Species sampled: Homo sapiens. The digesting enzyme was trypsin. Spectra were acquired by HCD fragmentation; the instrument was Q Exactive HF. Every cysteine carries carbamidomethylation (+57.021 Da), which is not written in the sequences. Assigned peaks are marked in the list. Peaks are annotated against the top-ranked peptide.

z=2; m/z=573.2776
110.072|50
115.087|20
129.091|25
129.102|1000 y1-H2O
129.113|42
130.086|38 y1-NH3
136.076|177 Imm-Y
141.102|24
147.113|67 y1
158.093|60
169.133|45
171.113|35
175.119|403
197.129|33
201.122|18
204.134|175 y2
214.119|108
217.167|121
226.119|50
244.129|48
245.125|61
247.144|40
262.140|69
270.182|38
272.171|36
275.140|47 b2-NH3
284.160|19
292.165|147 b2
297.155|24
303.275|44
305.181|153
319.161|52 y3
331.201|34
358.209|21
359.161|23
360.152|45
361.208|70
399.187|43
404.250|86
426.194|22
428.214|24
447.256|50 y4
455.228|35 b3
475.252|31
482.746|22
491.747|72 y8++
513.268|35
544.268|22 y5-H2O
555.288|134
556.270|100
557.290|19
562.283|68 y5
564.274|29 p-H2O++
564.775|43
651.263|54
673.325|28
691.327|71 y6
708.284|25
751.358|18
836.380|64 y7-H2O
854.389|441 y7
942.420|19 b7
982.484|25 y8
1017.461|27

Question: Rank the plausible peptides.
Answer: YKYEDKDGK
Probability: 99%

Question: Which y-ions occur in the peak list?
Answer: y1, y2, y3, y4, y5, y6, y7 and y8.

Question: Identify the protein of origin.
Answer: Aflatoxin B1 aldehyde reductase member 2 (AKR7A2, O43488), residues 237 to 245 (other genes whose proteins hold it: 1).